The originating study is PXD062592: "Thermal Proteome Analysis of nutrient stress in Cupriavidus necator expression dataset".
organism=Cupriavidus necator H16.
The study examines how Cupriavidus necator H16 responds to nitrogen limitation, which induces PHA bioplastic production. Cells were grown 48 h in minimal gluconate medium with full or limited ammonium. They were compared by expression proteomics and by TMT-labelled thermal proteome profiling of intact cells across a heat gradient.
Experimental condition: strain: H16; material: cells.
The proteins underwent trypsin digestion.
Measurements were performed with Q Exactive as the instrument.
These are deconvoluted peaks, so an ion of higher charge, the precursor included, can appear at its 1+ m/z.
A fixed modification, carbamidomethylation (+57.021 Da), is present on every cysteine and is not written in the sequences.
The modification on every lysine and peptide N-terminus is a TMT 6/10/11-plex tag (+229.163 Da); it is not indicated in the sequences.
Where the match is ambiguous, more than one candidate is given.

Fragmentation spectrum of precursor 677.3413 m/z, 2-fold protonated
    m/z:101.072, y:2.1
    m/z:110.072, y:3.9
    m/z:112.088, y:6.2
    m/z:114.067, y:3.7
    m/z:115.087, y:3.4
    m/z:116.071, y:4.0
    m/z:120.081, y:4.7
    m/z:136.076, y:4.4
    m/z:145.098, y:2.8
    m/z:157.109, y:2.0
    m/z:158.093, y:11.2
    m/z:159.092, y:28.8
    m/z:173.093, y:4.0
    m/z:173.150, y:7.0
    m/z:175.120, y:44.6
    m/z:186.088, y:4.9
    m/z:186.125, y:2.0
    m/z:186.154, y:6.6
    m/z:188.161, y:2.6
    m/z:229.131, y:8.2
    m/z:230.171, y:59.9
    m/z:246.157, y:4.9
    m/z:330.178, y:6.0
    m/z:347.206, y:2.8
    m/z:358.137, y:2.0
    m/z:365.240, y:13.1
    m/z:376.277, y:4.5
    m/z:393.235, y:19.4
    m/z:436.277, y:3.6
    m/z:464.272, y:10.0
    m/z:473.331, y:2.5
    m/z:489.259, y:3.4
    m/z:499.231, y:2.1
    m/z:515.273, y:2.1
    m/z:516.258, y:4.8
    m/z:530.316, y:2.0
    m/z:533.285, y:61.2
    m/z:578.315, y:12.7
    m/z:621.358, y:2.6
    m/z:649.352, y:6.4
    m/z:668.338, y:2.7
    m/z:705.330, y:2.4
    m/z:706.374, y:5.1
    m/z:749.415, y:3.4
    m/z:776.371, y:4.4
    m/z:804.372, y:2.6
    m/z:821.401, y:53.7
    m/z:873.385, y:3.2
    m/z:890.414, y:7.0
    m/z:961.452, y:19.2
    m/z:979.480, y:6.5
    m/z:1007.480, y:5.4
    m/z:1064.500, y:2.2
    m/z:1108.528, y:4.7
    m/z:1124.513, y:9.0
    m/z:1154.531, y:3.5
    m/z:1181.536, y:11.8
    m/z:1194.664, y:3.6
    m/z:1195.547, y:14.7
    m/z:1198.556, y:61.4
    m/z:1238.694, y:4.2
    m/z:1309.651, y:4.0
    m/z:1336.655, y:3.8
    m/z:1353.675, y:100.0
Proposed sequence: YANAGDWTAR
Confidence: almost certain, 99%
Could also be: none in contention
PTMs: only the fixed ones
Monoisotopic mass: 1352.6676 Da
Bond coverage: 9 of 9
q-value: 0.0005
Marked peaks: 1353.675 -> prec, 533.285 -> y4, 230.171 -> cleaved tag, 821.401 -> b6, 175.120 -> y1, 159.092 -> Imm-W, 393.235 -> b1, 961.452 -> y9, 365.240 -> a1, 578.315 -> b3, 158.093 -> y1-NH3, 464.272 -> b2, 229.131 -> y2-NH3, 890.414 -> y8, 979.480 -> a7, 649.352 -> b4, 112.088 -> Imm-R-NH3, 330.178 -> y3-NH3, 1007.480 -> b7, 706.374 -> b5, 246.157 -> y2, 186.088 -> int(AN), 516.258 -> y4-NH3, 1108.528 -> b8, 136.076 -> Imm-Y, 776.371 -> y7, 173.093 -> int(TA), 436.277 -> a2, 873.385 -> y8-NH3, 145.098 -> int(TA-CO), 347.206 -> y3, 668.338 -> prec-H2O++, 621.358 -> a4, 804.372 -> b6-NH3, 705.330 -> y6, 515.273 -> y4-H2O, 157.109 -> y1-H2O, 358.137 -> int(NAGD)